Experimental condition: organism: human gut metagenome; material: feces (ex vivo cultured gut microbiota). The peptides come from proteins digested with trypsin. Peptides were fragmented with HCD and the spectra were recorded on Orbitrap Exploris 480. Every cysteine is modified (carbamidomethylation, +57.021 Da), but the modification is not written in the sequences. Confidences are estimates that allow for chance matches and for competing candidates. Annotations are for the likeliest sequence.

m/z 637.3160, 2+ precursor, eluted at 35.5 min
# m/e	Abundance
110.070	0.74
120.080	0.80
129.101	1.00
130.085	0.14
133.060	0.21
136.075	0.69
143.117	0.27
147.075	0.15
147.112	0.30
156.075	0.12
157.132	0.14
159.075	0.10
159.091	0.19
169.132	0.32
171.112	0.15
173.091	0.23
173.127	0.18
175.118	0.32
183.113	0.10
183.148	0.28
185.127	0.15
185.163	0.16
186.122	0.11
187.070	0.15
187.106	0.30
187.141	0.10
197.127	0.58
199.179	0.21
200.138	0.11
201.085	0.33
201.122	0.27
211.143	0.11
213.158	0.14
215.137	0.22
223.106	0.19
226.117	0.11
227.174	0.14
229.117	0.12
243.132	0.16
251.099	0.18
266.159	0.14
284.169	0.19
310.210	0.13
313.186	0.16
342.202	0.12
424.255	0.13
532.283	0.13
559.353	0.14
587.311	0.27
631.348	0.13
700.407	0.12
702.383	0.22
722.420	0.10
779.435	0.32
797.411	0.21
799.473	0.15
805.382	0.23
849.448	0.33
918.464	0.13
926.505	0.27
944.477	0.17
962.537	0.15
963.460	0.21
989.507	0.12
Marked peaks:
| m/z | ion |
|---|---|
| 120.080 | imm F |
| 136.075 | imm Y |
| 201.085 | b2+ |
| 175.118 | y1+ |
| 779.435 | y7+ |
| 926.505 | y8+ |
| 173.091 | a2+ |
| 559.353 | y5+ |
| 722.420 | y6+ |
Call: AEM[Oxidation]FGYVTALR - fairly confident, 90%
Elemental formula: C57H88N14O17S | Calculated monoisotopic mass: 1272.6173 Da | Precursor error: +0.1 ppm | Explained intensity: 22% | Backbone bonds with an ion: 6 of 10 | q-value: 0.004 | Neutral mass: 1272.617 Da | Cleavage: one end was not made by the enzyme | Stretches of unproven order: A1-E2, V7-L10